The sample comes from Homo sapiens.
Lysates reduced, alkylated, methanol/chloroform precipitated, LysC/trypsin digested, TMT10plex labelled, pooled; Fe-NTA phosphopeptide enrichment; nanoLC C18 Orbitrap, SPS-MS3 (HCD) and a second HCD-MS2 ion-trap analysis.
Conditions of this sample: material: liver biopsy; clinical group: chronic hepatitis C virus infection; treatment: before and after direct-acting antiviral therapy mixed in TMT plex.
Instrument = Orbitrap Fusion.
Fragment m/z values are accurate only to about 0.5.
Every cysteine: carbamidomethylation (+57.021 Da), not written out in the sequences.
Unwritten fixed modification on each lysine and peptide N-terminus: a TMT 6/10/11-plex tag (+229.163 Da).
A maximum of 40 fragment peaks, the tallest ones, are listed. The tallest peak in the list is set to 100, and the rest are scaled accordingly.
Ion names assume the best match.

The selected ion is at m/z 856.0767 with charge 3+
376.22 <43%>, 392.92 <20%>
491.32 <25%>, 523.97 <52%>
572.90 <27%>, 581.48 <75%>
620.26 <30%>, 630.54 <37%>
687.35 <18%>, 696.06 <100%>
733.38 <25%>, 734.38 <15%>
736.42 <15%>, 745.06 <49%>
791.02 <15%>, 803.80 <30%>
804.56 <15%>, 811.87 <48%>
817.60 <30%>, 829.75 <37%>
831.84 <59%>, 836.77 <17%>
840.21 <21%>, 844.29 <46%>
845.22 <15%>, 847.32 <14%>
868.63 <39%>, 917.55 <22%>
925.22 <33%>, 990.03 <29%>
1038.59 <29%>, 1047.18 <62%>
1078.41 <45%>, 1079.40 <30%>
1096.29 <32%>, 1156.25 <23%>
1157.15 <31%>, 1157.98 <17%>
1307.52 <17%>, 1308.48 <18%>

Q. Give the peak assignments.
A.
376.22: y1
392.92: b3-98^2+
491.32: y2
523.97: b5-98^2+
572.90: b5^2+
581.48: b6-98^2+
620.26: y3
630.54: b6^2+
687.35: b7^2+ or a2
696.06: b8-98^2+
733.38: y4
734.38: y4 isotope
745.06: b8^2+
803.80: b10-98^2+
868.63: b11-98^2+
917.55: b11^2+
925.22: b12-98^2+
1038.59: b13^2+
1047.18: b14-98^2+
1078.41: y7
1079.40: y7 isotope
1096.29: b14^2+
1307.52: y9

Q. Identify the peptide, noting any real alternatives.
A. KQS[Phospho]FDDNDSEELEDK
Confidence in the match: 99%
Other possibilities: n/a

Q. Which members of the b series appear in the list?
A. b5, b6, b8, b11, b13 and b14.

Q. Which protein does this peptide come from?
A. Eukaryotic translation initiation factor 5B (EIF5B, O60841), residues 105 to 119.

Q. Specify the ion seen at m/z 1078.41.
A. The peak at m/z 1078.41 comes from y7, that is, the last 7 residues (SEELEDK), charge 1+.

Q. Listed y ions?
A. y1, y2, y3, y4, y7 and y9.